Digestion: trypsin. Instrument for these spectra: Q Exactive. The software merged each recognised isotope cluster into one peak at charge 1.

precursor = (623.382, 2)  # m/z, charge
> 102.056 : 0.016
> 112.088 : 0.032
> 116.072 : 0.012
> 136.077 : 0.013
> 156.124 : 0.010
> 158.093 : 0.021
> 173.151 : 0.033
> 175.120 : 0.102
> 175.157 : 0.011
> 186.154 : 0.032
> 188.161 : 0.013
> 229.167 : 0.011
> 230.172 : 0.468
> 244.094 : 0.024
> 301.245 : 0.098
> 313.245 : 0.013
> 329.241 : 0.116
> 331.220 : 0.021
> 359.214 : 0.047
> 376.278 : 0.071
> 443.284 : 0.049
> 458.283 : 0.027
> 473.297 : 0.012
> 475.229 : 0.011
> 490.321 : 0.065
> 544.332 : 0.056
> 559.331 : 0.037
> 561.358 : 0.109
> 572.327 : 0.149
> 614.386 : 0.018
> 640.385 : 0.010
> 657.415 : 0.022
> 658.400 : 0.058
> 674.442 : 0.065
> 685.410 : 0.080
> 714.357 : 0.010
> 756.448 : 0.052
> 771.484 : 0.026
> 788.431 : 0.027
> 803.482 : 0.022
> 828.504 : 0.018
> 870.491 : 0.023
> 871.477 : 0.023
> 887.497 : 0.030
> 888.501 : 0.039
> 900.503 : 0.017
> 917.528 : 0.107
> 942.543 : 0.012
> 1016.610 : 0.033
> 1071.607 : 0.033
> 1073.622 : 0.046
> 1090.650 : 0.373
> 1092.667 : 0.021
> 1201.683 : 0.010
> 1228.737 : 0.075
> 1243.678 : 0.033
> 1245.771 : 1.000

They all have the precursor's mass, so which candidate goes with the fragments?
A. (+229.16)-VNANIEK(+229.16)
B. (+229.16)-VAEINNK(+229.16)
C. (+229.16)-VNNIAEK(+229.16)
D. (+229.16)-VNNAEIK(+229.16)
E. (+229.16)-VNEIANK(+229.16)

E
Matched b and y ions per candidate: 6 for A, 6 for B, 6 for C, 6 for D and 12 for E.

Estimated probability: 99%
Peak assignments: 102.056 (E immonium), 230.172 (cleaved tag), 301.245 (a1), 329.241 (b1), 376.278 (y1), 443.284 (b2), 473.297 (y2-NH3), 490.321 (y2), 544.332 (a3), 561.358 (y3), 572.327 (b3), 657.415 (y4-NH3), 674.442 (y4), 685.410 (b4), 756.448 (b5), 803.482 (y5), 870.491 (b6), 900.503 (y6-NH3), 917.528 (y6)